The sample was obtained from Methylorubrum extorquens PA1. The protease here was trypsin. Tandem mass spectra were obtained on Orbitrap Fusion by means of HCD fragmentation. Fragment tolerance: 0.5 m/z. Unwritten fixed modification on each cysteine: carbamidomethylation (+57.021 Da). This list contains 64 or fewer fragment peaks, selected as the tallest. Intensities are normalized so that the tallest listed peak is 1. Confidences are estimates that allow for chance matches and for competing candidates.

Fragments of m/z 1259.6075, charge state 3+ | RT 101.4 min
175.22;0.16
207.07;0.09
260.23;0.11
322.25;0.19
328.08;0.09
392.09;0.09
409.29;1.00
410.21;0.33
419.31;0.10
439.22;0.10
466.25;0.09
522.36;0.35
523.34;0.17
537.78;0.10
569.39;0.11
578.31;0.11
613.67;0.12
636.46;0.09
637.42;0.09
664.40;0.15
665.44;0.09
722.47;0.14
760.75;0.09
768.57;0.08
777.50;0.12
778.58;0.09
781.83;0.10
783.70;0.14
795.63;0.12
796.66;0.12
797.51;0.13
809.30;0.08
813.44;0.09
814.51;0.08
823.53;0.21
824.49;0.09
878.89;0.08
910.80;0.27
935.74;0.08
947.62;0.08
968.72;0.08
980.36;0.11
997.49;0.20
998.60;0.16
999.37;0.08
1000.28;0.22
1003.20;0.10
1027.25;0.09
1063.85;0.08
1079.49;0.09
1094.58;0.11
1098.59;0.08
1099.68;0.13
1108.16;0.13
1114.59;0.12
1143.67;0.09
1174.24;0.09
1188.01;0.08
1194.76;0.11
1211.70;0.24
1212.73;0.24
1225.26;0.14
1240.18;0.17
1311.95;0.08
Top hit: QAGAATLSLPSNESYAAMQTGACDAVLTSSTSLISFR, 0.90
Mods: only the fixed ones | Calculated monoisotopic mass: 3775.8033 Da | Intensity explained: 38% | Backbone bonds with an ion: 9 of 36 | Protein's organism: Methylorubrum extorquens | Measured neutral mass: 3775.801 Da | Order not fixed by the main ion series: Q1-L9, P10-V26, T28-S30, S32-L33
Ions assigned: 175.22 y1, 322.25 y2, 409.29 y3, 410.21 y3 13C, 522.36 y4, 722.47 y6, 813.44 b9, 823.53 y7, 824.49 y7 13C, 1094.58 b12-NH3, 1098.59 y10, 1211.70 y11, 1212.73 a13, 1225.26 b25-H2O^2